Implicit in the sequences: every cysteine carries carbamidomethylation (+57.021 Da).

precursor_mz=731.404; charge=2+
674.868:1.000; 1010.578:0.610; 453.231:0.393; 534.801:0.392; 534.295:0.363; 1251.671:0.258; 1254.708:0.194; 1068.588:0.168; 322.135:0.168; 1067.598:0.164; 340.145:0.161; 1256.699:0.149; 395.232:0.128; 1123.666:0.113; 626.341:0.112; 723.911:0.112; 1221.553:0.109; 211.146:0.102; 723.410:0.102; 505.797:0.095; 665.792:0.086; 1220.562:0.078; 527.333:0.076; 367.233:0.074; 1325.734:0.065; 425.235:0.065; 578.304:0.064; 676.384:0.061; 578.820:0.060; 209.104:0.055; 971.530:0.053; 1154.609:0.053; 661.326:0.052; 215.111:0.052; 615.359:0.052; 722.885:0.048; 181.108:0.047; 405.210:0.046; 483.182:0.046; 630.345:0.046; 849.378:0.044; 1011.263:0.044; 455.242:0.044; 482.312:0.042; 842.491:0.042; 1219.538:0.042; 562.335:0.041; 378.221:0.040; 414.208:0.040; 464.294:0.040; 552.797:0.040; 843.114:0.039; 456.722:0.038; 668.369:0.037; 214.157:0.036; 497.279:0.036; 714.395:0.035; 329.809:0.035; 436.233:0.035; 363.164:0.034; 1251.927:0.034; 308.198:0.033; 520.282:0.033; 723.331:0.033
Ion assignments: y6 at 661.326; y10 at 1067.598; y10++ at 534.295; y11 +S at 1154.609; y12 +P at 1251.671; y12++ at 626.341; y13++ +P at 674.868; b2 +LP at 211.146; b3 +P at 308.198; b4 +S at 395.232; y2-NH3 at 215.111; y4-NH3 at 414.208; a4 at 367.233; p-NH3++ at 722.885; y10++ 13C at 534.801
Likeliest peptide: LPPSPPIVETAQGR (50%)
Neutral mass: 1460.793 Da

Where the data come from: The material is from Ovis aries. The digestion used trypsin. Run on timsTOF Pro.